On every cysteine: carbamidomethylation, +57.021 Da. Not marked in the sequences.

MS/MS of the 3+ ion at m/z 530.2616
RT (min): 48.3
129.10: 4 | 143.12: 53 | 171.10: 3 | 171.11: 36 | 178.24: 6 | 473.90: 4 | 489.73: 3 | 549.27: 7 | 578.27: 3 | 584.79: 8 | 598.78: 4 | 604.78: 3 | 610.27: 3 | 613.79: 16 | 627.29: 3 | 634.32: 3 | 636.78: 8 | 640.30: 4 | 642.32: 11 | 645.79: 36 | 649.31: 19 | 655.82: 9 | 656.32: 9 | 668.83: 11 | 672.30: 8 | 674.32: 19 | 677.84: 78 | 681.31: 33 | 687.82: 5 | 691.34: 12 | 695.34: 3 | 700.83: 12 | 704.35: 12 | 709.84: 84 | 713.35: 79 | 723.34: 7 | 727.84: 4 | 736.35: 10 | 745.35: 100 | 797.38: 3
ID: no confident match

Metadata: organism=Prevotella intermedia ATCC 25611 = DSM 20706. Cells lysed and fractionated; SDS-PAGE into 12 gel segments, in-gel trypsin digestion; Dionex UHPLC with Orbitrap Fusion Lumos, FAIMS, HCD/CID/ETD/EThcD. Conditions of this sample: strain: ATCC 25611. Proteins were proteolysed with trypsin. Acquisition was done on Orbitrap Fusion Lumos.